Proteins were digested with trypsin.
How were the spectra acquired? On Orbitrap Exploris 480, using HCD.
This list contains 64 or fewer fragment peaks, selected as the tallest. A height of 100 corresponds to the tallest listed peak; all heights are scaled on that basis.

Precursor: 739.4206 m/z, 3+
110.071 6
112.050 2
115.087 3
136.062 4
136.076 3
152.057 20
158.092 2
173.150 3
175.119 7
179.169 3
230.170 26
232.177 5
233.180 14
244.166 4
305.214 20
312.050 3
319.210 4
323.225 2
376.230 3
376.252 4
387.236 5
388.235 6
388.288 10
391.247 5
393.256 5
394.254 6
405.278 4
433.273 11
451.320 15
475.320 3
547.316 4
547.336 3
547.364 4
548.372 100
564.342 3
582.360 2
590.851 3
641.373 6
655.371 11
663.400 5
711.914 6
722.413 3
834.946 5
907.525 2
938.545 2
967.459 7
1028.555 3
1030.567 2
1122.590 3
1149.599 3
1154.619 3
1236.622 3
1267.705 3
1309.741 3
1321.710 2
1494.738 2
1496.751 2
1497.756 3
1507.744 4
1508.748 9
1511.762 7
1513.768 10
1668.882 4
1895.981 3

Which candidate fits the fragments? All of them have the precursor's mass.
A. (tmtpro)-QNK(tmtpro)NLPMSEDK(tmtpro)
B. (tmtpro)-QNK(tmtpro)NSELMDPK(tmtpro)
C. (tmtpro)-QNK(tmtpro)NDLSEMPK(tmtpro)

Answer: B, (tmtpro)-QNK(tmtpro)NSELMDPK(tmtpro).

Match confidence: very strong
Marked peaks: 305.214 -> whole tag | 405.278 -> a1 | 433.273 -> b1 | 451.320 -> y1 | 547.316 -> b2 | 547.336 -> b4²⁺ | 548.372 -> y2 | 590.851 -> b5²⁺ | 655.371 -> b6²⁺ | 663.400 -> y3 | 711.914 -> b7²⁺ | 834.946 -> b9²⁺ | 907.525 -> y5 | 1309.741 -> b6 | 1668.882 -> b9